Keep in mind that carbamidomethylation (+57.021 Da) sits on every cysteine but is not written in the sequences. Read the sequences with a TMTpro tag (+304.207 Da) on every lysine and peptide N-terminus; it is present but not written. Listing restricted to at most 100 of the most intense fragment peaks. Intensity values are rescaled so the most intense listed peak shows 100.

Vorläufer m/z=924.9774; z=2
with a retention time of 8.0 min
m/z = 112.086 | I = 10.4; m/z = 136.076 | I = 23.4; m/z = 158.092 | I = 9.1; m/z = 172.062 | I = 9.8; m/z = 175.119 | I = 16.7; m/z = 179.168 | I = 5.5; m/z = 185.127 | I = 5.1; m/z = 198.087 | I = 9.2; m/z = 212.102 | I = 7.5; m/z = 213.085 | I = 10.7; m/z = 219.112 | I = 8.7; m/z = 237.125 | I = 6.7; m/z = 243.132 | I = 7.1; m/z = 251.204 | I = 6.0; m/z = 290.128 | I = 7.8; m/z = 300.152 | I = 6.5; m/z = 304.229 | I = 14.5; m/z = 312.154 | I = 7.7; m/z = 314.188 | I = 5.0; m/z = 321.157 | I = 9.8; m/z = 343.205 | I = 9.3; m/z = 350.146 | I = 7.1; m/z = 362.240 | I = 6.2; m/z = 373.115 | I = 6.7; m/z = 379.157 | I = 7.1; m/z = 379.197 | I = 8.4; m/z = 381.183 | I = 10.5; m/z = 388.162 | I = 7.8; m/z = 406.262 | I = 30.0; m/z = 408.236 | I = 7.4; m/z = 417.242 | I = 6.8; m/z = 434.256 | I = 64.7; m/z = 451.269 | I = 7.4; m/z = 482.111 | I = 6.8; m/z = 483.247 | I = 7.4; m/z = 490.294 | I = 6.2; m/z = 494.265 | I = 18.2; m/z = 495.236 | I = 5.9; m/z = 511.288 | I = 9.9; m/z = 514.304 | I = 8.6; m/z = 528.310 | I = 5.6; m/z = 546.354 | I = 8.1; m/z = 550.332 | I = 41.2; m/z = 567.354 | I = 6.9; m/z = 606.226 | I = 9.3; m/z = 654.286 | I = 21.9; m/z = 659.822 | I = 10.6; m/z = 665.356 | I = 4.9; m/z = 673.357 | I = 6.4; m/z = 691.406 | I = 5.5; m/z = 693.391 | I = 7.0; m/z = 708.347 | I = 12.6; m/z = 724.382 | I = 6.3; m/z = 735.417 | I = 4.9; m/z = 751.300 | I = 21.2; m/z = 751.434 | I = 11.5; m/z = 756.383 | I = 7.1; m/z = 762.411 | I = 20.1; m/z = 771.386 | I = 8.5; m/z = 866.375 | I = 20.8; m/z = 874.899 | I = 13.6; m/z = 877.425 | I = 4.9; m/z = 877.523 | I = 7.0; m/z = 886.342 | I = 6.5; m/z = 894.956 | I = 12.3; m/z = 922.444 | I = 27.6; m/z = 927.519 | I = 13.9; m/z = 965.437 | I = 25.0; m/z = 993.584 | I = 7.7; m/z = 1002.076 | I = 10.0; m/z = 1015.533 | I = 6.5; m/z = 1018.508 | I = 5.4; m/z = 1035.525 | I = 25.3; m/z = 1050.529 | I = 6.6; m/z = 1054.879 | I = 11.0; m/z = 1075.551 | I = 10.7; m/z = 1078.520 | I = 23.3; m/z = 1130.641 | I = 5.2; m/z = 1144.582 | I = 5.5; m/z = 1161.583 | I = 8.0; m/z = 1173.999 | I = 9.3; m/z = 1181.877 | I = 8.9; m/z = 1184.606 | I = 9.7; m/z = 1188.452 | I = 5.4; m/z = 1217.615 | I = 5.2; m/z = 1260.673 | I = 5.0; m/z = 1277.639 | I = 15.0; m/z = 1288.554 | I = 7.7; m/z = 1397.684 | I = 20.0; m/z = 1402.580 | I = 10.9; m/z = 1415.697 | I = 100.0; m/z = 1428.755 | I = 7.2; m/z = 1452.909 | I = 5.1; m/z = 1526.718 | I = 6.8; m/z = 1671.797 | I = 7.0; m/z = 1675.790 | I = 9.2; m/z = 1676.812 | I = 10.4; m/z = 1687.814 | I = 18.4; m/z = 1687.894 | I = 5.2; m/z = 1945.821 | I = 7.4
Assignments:
ion	m/z
y1 +R	175.119
y3 +LY	451.269
y4 +V	550.332
y5 +D	665.356
y6 +P	762.411
y7 +C	922.444
y8 +L	1035.525
y11(2+) +PGE	659.822
y12 +P	1415.697
y12(2+)	708.347
b1 +E	434.256
b6	927.519
b8 +CP	1184.606
y1-NH3	158.092
y2-NH3	321.157
y8-NH3	1018.508
y12-H2O	1397.684
a1	406.262
internal GEL	300.152
internal PDV	312.154
internal CPD	373.115
internal PPGELC	654.286
immonium R-NH3	112.086
immonium Y	136.076
First choice: EPPGELCPDVLYR (99%)
Mods: only the fixed ones; Elemental formula: C76[13C]7H130N18[15N]2O25S; Calculated mass: 1847.9412 Da; Mass error: -0.5 ppm; Matched intensity: 43%; Bond coverage: 9 of 12; From protein: Protein misato homolog 1 (MSTO1, Q9BUK6); Location: 40-52; Precursor neutral mass: 1847.940 Da

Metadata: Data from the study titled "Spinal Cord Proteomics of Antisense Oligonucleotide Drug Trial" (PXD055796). The sample comes from Homo sapiens. Experimental condition: run type: fraction series; material: spinal cord tissue; extract: high-pH reversed-phase peptide fraction; fraction: 56. The digestion used trypsin. Instrument and fragmentation method: Orbitrap Astral, HCD.